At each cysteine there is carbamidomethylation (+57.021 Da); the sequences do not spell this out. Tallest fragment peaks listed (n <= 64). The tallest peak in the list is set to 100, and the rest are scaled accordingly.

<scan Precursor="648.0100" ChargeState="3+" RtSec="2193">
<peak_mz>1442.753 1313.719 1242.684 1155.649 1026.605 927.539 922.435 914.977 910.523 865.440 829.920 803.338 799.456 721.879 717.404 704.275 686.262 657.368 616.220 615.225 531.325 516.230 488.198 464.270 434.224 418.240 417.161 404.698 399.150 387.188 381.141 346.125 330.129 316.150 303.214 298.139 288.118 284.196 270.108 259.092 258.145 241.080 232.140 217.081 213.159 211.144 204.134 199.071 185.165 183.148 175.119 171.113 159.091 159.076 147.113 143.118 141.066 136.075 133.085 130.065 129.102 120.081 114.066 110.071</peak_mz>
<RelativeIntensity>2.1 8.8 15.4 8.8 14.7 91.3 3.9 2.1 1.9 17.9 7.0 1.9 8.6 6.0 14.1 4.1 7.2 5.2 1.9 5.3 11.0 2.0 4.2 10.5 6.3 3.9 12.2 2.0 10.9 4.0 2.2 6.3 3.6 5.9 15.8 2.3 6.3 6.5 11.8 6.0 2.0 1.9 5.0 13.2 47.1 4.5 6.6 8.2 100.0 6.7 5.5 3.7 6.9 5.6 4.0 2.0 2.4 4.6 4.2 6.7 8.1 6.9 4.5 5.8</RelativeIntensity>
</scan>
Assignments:
147.113	y1 +K
303.214	y2 +R
418.240	y3 +D
531.325	y4 +L
717.404	y5 +W
927.539	y7 +PL
464.270	y7²⁺
1026.605	y8 +V
1155.649	y9 +E
1242.684	y10 +S
1313.719	y11 +A
657.368	y11²⁺
1442.753	y12 +E
721.879	y12²⁺
829.920	y14²⁺ +SE
865.440	y15²⁺ +A
914.977	y16²⁺ +V
213.159	b2 +IV
284.196	b3 +A
129.102	y1-H2O
185.165	a2
141.066	internal AS-H2O
143.118	internal VA-CO
159.076	internal AS
171.113	internal VA
183.148	internal PL-CO
199.071	internal SE-H2O
211.144	internal PL
217.081	internal SE
241.080	internal EE-H2O
258.145	internal VAS
259.092	internal EE
270.108	internal ASE-H2O
288.118	internal ASE
298.139	internal SEV-H2O
316.150	internal SEV
330.129	internal EEA
346.125	internal SEE
387.188	internal VASE
417.161	internal ASEE
159.091	imm(W)
Peptide: IVASEEASEVPLWLDRK
Probability: 90%
Other possibilities: none found
Modified residues: none; Chemical formula: C87H140N22O28; Monoisotopic mass: 1941.0207 Da; Mass error: -6.5 ppm; Intensity explained: 82%; Bond coverage: 14 of 16; Neutral mass: 1941.008 Da; Order taken from the database: S4-E5, P11-L12

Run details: The origin of the sample is Homo sapiens. Recorded for this sample: material: urine; clinical group: healthy; extract: protein fraction (ultrafiltration retentate, digested); fraction: fraction 6; method: LC-MS/MS, Q Exactive. Fragmentation type: HCD.